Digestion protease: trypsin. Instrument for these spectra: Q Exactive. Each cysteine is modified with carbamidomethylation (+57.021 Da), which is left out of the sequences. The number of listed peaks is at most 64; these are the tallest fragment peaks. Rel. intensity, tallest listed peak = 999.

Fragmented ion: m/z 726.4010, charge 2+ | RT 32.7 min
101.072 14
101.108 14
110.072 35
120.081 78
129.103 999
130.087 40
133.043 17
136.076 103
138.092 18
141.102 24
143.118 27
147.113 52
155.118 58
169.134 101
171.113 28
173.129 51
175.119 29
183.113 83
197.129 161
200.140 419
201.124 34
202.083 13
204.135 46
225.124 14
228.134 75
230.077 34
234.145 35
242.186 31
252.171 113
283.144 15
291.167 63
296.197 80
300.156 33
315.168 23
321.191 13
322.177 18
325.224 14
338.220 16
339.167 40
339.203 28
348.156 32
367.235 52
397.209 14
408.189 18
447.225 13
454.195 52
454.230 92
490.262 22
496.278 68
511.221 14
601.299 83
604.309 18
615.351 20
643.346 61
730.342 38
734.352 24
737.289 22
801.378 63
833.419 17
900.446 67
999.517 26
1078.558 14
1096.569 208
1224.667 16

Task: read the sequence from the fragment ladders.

Neutral mass 1450.787 Da (precursor m/z 726.4010, 2+).

y series read C-terminus first; origin at water plus a proton (19.018):
y1 147.113: +128.095 = K
y2 234.145: +87.032 = S
y3 291.167: +57.022 = G
y4 454.230: +163.063 = Y
y5 601.299: +147.069 = F
y6 730.342: +129.043 = E
y7 801.378: +71.036 = A
y8 900.446: +99.068 = V
y9 999.517: +99.071 = V
y10 1096.569: +97.052 = P
y11 1224.667: +128.098 = K
From the last y ion to the whole peptide (MH+): 227.13 = a gap that may be A + R, or L/I + N, or Q + V (this step gives no order)

Together the steps give [227.13 Da]KPVVAEFYGSK, with each open stretch written as its mass.

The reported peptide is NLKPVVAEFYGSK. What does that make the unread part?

227.13 Da is NL, whose residues add up to 227.127.
Whole peptide: calculated 1450.782 Da, measured 1450.787.

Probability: 99%
Annotation:
m/z 101.108: immonium K
m/z 120.081: immonium F
m/z 129.103: y1-H2O
m/z 130.087: y1-NH3
m/z 136.076: immonium Y
m/z 147.113: y1
m/z 200.140: a2
m/z 228.134: b2
m/z 234.145: y2
m/z 291.167: y3
m/z 296.197: internal PVV
m/z 300.156: internal VAE
m/z 325.224: internal KPV
m/z 338.220: b3-H2O
m/z 339.203: b3-NH3
m/z 348.156: internal AEF
m/z 367.235: internal PVVA
m/z 447.225: internal VAEF
m/z 454.230: y4
m/z 496.278: internal PVVAE
m/z 511.221: internal AEFY
m/z 601.299: y5
m/z 643.346: internal PVVAEF
m/z 730.342: y6
m/z 801.378: y7
m/z 900.446: y8
m/z 999.517: y9
m/z 1078.558: y10-H2O
m/z 1096.569: y10
m/z 1224.667: y11